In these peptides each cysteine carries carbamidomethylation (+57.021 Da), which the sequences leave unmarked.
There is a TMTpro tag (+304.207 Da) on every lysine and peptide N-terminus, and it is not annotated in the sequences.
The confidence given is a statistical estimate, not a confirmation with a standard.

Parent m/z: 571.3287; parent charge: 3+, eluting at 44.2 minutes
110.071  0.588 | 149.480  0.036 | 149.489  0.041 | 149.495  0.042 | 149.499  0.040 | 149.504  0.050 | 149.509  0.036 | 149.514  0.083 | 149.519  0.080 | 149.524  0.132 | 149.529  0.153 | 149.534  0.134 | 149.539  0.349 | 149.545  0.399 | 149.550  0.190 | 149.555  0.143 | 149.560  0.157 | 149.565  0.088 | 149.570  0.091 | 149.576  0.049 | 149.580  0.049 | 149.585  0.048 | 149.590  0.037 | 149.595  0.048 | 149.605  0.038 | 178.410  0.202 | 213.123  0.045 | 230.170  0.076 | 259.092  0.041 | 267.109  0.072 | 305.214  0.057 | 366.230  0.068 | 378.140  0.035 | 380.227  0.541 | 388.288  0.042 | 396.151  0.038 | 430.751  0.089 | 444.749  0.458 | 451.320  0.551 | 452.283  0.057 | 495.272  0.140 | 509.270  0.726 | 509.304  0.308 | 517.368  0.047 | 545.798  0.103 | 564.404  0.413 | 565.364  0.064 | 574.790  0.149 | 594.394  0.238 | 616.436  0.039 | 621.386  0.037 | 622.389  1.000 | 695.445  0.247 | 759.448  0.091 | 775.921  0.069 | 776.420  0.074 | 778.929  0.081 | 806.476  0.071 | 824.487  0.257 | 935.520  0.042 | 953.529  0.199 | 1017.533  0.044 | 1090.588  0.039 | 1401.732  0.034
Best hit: FGIHEEMLK - confident
Chemical formula: C66[13C]14H128N14[15N]4O20S
Calculated mass: 1710.9624 Da
Bond coverage: 8 of 8
Order taken from the database: none
Fragment annotation:
110.071  0.588 <Imm-H> | 149.480  0.036 <?> | 149.489  0.041 <?> | 149.495  0.042 <?> | 149.499  0.040 <?> | 149.504  0.050 <?> | 149.509  0.036 <?> | 149.514  0.083 <?> | 149.519  0.080 <?> | 149.524  0.132 <?> | 149.529  0.153 <?> | 149.534  0.134 <?> | 149.539  0.349 <?> | 149.545  0.399 <?> | 149.550  0.190 <?> | 149.555  0.143 <?> | 149.560  0.157 <?> | 149.565  0.088 <?> | 149.570  0.091 <?> | 149.576  0.049 <?> | 149.580  0.049 <?> | 149.585  0.048 <?> | 149.590  0.037 <?> | 149.595  0.048 <?> | 149.605  0.038 <?> | 178.410  0.202 <?> | 213.123  0.045 <?> | 230.170  0.076 <?> | 259.092  0.041 <int EE> | 267.109  0.072 <int HE> | 305.214  0.057 <whole tag> | 366.230  0.068 <?> | 378.140  0.035 <int HEE-H2O> | 380.227  0.541 <b4++> | 388.288  0.042 <?> | 396.151  0.038 <int HEE> | 430.751  0.089 <?> | 444.749  0.458 <b5++> | 451.320  0.551 <y1> | 452.283  0.057 <b1> | 495.272  0.140 <?> | 509.270  0.726 <b6++> | 509.304  0.308 <b2> | 517.368  0.047 <?> | 545.798  0.103 <y6++> | 564.404  0.413 <y2> | 565.364  0.064 <?> | 574.790  0.149 <b7++> | 594.394  0.238 <a3> | 616.436  0.039 <?> | 621.386  0.037 <?> | 622.389  1.000 <b3> | 695.445  0.247 <y3> | 759.448  0.091 <b4> | 775.921  0.069 <?> | 776.420  0.074 <?> | 778.929  0.081 <?> | 806.476  0.071 <y4-H2O> | 824.487  0.257 <y4> | 935.520  0.042 <y5-H2O> | 953.529  0.199 <y5> | 1017.533  0.044 <b6> | 1090.588  0.039 <y6> | 1401.732  0.034 <?>

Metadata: The sample was obtained from Homo sapiens. Sample details: strain: HCT116; material: cell lysate; extract: soluble fraction after 48-58 °C heat gradient; multiplexed treatments: water control, O-acetyl-ADP-ribose, ADP-ribose, nicotinamide, NAD, AMP (1 mM each). Proteins were subjected to digestion with trypsin. Acquired on Orbitrap Fusion Lumos with HCD.